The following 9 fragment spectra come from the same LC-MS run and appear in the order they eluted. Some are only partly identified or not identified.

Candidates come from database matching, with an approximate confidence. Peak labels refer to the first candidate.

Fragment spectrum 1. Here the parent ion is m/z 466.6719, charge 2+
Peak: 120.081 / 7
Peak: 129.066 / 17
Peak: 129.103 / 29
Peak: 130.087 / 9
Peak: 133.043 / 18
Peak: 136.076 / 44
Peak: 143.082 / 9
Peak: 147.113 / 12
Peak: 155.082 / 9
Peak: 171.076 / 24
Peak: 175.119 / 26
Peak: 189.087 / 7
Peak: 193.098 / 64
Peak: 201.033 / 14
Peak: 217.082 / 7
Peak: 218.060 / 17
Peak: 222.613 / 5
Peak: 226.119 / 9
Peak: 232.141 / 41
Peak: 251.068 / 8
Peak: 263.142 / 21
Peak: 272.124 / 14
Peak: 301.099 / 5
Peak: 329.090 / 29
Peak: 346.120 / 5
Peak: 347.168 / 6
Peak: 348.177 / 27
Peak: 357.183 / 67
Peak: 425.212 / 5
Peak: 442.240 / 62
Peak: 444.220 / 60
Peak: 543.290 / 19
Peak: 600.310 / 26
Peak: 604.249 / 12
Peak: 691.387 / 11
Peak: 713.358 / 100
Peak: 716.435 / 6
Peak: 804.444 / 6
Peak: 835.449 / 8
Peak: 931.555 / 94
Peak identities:
| m/z | ion |
|---|---|
| 133.043 | immonium C(cam) |
| 175.119 | y1 |
| 201.033 | b2 |
| 222.613 | y4++ |
| 232.141 | y2 |
| 301.099 | a3 |
| 329.090 | b3 |
| 346.120 | int GQC[+57.0215] |
| 347.168 | y3 |
| 444.220 | y4 |
| 604.249 | y5 |
Peptide matches: {"C[+39.9949]GQC[+57.0215]PDGR": "75%", "other": "25%"}

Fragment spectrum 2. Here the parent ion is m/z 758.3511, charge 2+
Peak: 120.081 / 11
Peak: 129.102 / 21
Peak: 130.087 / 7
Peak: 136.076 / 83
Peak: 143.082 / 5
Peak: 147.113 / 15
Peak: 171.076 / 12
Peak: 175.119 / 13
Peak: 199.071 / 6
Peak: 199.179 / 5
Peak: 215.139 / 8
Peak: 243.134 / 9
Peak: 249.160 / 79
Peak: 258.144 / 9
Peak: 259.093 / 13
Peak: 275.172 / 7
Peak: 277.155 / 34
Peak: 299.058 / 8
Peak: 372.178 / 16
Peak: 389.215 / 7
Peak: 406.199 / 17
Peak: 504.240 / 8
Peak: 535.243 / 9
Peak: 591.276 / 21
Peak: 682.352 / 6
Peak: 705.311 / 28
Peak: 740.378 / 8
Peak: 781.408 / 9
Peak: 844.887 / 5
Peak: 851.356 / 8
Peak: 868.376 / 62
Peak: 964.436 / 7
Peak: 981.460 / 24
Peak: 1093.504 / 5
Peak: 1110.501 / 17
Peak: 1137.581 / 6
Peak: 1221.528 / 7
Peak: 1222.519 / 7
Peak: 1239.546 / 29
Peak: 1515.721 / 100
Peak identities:
| m/z | ion |
|---|---|
| 129.102 | y1-H2O |
| 130.087 | y1-NH3 |
| 136.076 | immonium Y |
| 147.113 | y1 |
| 215.139 | int LQ[+0.9840]-CO |
| 243.134 | int LQ[+0.9840] |
| 249.160 | a2 |
| 258.144 | y2-NH3 |
| 259.093 | int Q[+0.9840]E |
| 275.172 | y2 |
| 277.155 | b2 |
| 372.178 | int LQ[+0.9840]E |
| 389.215 | y3 |
| 406.199 | b3 |
| 504.240 | y4 |
| 535.243 | b4 |
| 591.276 | y5 |
| 705.311 | y6 |
| 851.356 | y7-NH3 |
| 868.376 | y7 |
| 964.436 | y8-NH3 |
| 981.460 | y8 |
| 1110.501 | y9 |
| 1221.528 | y10-H2O |
| 1222.519 | y10-NH3 |
| 1239.546 | y10 |
Peptide matches: {"YLQ[+0.9840]EIYNSN[+0.9840]NQK": "95%", "YLQ[+0.9840]EIYNSNN[+0.9840]QK": "5%"}
Same sequence; the site is what is uncertain.
PTMs: deamidation on Q3 and deamidation on N9
Share of listed intensity explained: 73%
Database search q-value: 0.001
Order not fixed by the main ion series: Y1-L2

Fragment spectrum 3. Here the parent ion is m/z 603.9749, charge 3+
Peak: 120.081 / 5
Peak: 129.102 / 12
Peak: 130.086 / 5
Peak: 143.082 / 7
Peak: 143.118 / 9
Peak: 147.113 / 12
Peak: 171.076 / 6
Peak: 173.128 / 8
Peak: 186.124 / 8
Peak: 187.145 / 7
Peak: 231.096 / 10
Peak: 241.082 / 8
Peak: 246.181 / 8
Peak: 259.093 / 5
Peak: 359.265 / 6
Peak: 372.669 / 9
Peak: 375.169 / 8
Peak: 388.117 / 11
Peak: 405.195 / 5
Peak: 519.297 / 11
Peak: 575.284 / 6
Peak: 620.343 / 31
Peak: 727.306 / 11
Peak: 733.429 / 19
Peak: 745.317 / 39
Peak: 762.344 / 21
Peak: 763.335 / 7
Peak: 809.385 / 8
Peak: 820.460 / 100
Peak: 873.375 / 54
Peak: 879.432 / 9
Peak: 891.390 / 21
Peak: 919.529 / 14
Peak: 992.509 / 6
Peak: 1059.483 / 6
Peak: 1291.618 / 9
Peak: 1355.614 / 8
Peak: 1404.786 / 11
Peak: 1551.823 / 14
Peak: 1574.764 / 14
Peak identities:
| m/z | ion |
|---|---|
| 129.102 | y1-H2O |
| 130.086 | y1-NH3 |
| 147.113 | y1 |
| 231.096 | a2 |
| 241.082 | b2-H2O |
| 246.181 | y2 |
| 259.093 | b2 |
| 359.265 | y3 |
| 375.169 | int LTC[+57.0215] |
| 388.117 | b3-H2O |
| 519.297 | y4 |
| 620.343 | y5 |
| 733.429 | y6 |
| 745.317 | b6-H2O |
| 763.335 | b6 |
| 820.460 | y7 |
| 873.375 | b7-H2O |
| 891.390 | b7 |
| 919.529 | y8 |
| 1059.483 | b9-H2O |
| 1291.618 | b11 |
| 1404.786 | y12 |
| 1551.823 | y13 |
Peptide matches: {"EEM[+15.9949]TK[+14.0157]NQVSLTC[+57.0215]LVK": "85%", "other": "15%"}
PTMs: oxidation on M3, methylation on K5 and carbamidomethylation on C12
Share of listed intensity explained: 74%
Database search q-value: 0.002
Order not fixed by the main ion series: T4-N6

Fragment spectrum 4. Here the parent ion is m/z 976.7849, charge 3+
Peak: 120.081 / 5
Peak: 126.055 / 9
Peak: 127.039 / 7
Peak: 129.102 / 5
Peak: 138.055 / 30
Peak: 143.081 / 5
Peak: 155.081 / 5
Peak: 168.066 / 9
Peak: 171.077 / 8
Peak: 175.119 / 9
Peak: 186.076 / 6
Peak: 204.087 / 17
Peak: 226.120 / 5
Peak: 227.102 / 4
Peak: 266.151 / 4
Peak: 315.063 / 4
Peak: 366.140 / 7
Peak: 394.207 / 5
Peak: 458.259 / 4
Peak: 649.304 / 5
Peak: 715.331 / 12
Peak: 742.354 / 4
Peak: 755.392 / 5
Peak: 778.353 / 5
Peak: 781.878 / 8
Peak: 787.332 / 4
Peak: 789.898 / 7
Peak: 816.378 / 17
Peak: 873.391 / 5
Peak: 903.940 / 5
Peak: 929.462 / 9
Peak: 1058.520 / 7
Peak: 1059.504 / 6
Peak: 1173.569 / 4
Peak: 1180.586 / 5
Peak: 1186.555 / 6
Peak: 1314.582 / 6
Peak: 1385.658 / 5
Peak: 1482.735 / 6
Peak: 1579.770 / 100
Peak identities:
| m/z | ion |
|---|---|
| 120.081 | immonium F |
| 155.081 | int GP |
| 175.119 | y1 |
| 227.102 | int PE |
| 266.151 | int PPA |
| 394.207 | int PPAQ |
| 649.304 | y11-NH3++ |
| 715.331 | y6 |
| 781.878 | y14-NH3++ |
| 816.378 | y7 |
| 929.462 | y8 |
| 1186.555 | y10 |
| 1385.658 | y12 |
| 1579.770 | y14 |
Peptide matches: {"SGASGPENFQVGSMPPAQQQ[+0.9840]ITSGQMHR": "75%", "SGASGPENFQVGSMPPAQQ[+0.9840]QITSGQMHR": "15%"}
Same sequence; the site is what is uncertain.

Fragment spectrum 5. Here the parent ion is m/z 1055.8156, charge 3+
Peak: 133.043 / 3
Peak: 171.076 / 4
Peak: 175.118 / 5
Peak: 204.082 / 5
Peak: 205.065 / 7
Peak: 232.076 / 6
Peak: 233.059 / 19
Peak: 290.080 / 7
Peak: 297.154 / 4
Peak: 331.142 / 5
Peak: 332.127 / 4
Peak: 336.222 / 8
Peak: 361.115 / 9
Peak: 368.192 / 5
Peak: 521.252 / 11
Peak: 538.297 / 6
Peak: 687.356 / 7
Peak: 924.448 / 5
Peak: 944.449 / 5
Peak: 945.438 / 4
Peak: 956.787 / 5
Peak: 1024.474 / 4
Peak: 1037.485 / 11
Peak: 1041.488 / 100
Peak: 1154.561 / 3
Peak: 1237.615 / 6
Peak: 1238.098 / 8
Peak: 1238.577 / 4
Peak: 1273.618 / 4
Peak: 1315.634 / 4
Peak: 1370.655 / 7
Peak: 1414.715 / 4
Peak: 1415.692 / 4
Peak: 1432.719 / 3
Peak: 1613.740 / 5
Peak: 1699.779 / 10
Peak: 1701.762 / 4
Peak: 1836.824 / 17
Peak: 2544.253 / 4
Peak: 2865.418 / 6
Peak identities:
| m/z | ion |
|---|---|
| 133.043 | a1 |
| 175.118 | y1 |
| 204.082 | a2 |
| 232.076 | b2 |
| 290.080 | int C[+57.0215]E |
| 297.154 | int PAQ |
| 331.142 | b3 |
| 368.192 | int APAQ |
| 521.252 | y8++ |
| 538.297 | int PAQAVA |
| 687.356 | y5 |
| 944.449 | y7 |
| 1024.474 | y8-NH3 |
| 1041.488 | y8 |
| 1154.561 | y9 |
| 1238.098 | y22++ |
| 1273.618 | y23++ |
| 1370.655 | y11 |
| 1701.762 | y14 |
Peptide matches: {"C[+57.0215]AVC[+57.0215]EAPAQAVAVHSQ[+0.9840]DQ[+0.9840]SIPPC[+57.0215]PQTWR": "30%", "C[+57.0215]AVC[+57.0215]EAPAQAVAVHSQDQ[+0.9840]SIPPC[+57.0215]PQTWR with an M+1 precursor": "20%", "C[+57.0215]AVC[+57.0215]EAPAQ[+0.9840]AVAVHSQDQ[+0.9840]SIPPC[+57.0215]PQTWR": "20%", "C[+57.0215]AVC[+57.0215]EAPAQ[+0.9840]AVAVHSQDQSIPPC[+57.0215]PQTWR with an M+1 precursor": "5%", "other": "25%"}

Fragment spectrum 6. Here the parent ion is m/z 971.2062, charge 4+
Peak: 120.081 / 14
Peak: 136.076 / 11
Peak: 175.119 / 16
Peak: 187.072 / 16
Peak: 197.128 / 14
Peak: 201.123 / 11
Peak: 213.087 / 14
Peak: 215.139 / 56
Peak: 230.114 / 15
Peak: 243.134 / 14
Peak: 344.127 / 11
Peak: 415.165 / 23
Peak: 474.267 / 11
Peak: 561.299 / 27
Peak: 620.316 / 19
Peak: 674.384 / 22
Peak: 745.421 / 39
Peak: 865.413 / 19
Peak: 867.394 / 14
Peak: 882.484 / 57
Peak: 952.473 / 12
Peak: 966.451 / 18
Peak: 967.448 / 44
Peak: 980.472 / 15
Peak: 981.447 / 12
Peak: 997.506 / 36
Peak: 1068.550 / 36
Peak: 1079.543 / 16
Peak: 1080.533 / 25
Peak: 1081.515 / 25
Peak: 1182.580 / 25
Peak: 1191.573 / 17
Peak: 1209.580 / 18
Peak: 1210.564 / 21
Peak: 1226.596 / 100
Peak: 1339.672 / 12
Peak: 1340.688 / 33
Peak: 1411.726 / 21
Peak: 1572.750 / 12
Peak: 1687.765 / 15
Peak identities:
| m/z | ion |
|---|---|
| 120.081 | immonium F |
| 175.119 | y1 |
| 187.072 | int GE |
| 201.123 | int LS |
| 215.139 | a2 |
| 230.114 | int TQ |
| 243.134 | b2 |
| 474.267 | y4 |
| 561.299 | y5 |
| 674.384 | y6 |
| 745.421 | y7 |
| 867.394 | b8 |
| 882.484 | y8 |
| 952.473 | a9 |
| 966.451 | p-H2O++++ |
| 980.472 | b9 |
| 997.506 | y9 |
| 1068.550 | y10 |
| 1081.515 | b10 |
| 1182.580 | y11 |
| 1191.573 | b11-H2O |
| 1209.580 | b11 |
| 1210.564 | b22-H2O++ |
| 1572.750 | y14 |
| 1687.765 | y15 |
Peptide matches: {"EIGEATEHLTQLEADLTDVQDENFNAN[+0.9840]HALSGLER with an M+1 precursor": "40%", "EIGEATEHLTQLEADLTDVQ[+0.9840]DENFNAN[+0.9840]HALSGLER": "30%", "EIGEATEHLTQ[+0.9840]LEADLTDVQDENFNAN[+0.9840]HALSGLER": "5%", "other": "25%"}

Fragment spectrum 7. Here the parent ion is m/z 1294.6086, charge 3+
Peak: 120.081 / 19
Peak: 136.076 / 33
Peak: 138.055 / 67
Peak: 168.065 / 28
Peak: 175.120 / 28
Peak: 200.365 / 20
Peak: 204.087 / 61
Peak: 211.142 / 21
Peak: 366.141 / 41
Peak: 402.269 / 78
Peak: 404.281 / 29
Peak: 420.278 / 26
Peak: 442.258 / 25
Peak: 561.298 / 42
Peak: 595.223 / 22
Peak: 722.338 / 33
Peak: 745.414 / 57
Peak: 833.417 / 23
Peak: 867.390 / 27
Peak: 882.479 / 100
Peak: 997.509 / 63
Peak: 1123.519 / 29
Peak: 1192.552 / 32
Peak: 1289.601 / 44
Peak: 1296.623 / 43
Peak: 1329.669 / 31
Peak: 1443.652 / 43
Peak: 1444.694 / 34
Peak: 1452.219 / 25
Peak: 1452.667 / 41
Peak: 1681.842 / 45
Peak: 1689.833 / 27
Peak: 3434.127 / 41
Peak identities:
| m/z | ion |
|---|---|
| 120.081 | immonium F |
| 175.120 | y1 |
| 561.298 | y5 |
| 745.414 | y7 |
| 867.390 | b8 |
| 882.479 | y8 |
| 997.509 | y9 |
| 1192.552 | b11-NH3 |
| 1329.669 | y12 |
| 1444.694 | y13 |
Peptide matches: {"EIGEATEHLTQLEADLTDVQDEN[+0.9840]FNAN[+0.9840]HALSGLER": "30%", "EIGEATEHLTQLEADLTDVQDENFNAN[+0.9840]HALSGLER with an M+1 precursor": "25%", "other": "45%"}
Deamidation and a 13C precursor both add about 1 Da.

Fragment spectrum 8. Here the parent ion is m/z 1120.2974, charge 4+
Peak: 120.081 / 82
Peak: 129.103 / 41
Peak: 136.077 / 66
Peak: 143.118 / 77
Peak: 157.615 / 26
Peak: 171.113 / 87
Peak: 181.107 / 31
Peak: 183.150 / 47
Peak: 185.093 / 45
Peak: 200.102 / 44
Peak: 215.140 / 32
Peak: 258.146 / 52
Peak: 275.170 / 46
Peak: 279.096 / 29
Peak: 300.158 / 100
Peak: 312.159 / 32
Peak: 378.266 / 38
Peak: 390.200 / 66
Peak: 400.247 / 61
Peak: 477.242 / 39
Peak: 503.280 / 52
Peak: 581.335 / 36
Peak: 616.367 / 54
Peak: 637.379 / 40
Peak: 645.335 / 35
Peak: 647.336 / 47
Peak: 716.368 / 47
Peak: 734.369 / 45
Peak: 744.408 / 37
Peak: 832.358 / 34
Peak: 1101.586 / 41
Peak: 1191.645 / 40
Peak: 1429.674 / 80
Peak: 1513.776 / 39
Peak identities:
| m/z | ion |
|---|---|
| 129.103 | y1-H2O |
| 136.077 | immonium Y |
| 143.118 | a2 |
| 171.113 | b2 |
| 185.093 | int SP |
| 200.102 | int AQ |
| 215.140 | int TL |
| 258.146 | y2-NH3 |
| 275.170 | y2 |
| 300.158 | b3 |
| 390.200 | y3 |
| 503.280 | y4 |
| 616.367 | y5 |
| 647.336 | b6 |
| 716.368 | b7-H2O |
| 734.369 | b7 |
| 1101.586 | y9 |
Peptide matches: {"AVEIYASVAQLSPLDSETLENEANN[+0.9840]IKM[+15.9949]EAEN[+0.9840]LEQLIDQK": "10%", "AVEIYASVAQLSPLDSETLEN[+0.9840]EANNIKM[+15.9949]EAEN[+0.9840]LEQLIDQK": "10%", "AVEIYASVAQLSPLDSETLENEAN[+0.9840]NIKM[+15.9949]EAEN[+0.9840]LEQLIDQK": "10%", "AVEIYASVAQ[+0.9840]LSPLDSETLENEANNIKM[+15.9949]EAEN[+0.9840]LEQLIDQK": "5%", "other": "65%"}
Same sequence; the site is what is uncertain.

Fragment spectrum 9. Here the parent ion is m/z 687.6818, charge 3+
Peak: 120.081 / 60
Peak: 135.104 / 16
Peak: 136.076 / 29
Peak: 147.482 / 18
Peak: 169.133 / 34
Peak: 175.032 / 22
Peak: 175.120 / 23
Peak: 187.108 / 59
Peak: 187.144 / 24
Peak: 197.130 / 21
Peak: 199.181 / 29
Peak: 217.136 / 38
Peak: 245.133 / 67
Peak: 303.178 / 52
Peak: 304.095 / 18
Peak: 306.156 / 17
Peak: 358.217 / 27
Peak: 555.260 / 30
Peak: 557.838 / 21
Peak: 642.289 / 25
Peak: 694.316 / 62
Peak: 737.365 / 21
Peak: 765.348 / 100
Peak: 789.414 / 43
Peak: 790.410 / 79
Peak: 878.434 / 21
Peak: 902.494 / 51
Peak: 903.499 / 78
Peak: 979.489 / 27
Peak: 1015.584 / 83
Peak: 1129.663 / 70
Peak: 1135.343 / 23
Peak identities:
| m/z | ion |
|---|---|
| 120.081 | immonium F |
| 175.120 | y1 |
| 187.108 | a2 |
| 303.178 | y2 |
| 555.260 | b5 |
| 642.289 | int PWGVDS |
| 694.316 | y5 |
| 765.348 | y6 |
| 878.434 | y7 |
| 979.489 | y8 |
Peptide matches: {"DVPWGVDSLITLAFQ[+0.9840]DQR": "85%", "other": "15%"}
PTMs: deamidation on Q15
Share of listed intensity explained: 36%
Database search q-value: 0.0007
Order not fixed by the main ion series: D1-G5, V6-I10, F14-D16

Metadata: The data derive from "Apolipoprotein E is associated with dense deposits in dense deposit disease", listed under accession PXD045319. Origin (species): Homo sapiens. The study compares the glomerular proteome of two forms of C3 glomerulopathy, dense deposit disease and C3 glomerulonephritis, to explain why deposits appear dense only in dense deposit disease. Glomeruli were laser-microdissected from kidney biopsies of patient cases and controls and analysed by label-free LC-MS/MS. Conditions of this sample: material: laser-microdissected glomeruli (FFPE kidney biopsy). Proteolysis was carried out with trypsin.